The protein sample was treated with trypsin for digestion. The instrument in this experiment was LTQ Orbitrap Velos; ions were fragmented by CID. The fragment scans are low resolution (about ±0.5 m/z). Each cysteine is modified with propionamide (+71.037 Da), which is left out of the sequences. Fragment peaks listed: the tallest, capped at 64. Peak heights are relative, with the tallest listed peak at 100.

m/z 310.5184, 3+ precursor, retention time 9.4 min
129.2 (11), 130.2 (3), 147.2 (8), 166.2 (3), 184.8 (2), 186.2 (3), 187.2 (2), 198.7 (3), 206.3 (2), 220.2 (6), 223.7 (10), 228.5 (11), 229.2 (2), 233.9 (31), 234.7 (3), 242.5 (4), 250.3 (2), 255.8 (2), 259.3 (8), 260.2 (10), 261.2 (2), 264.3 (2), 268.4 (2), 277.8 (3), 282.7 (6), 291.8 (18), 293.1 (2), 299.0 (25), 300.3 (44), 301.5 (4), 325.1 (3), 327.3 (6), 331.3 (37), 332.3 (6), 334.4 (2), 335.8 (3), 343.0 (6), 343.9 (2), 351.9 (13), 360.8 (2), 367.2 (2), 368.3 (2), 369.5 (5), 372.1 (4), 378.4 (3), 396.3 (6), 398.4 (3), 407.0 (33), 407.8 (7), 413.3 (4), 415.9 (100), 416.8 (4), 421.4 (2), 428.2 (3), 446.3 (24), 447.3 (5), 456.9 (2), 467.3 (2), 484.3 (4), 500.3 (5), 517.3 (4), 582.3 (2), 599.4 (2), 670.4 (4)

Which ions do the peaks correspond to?
147.2 [y1] | 260.2 [y2] | 331.3 [y3] | 446.3 [y4] | 223.7 [y4^2] | 517.3 [y5] | 259.3 [y5^2] | 351.9 [y7^2] | 415.9 [y8^2] | 413.3 [b4] | 484.3 [b5] | 599.4 [b6] | 300.3 [b6^2] | 670.4 [b7] | 129.2 [y1-18] | 233.9 [b5-18^2] | 447.3 [y4+i]

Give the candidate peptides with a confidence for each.
VKANADAIK, confident, 99%

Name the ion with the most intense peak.
You are looking at y8^2 at m/z 415.9, which corresponds to the last 8 residues (KANADAIK), charge 2+.

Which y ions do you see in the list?
y1, y2, y3, y4, y5, y7 and y8.

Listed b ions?
b4, b5, b6 and b7.

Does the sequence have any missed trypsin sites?
Count: 1. Location: after K2.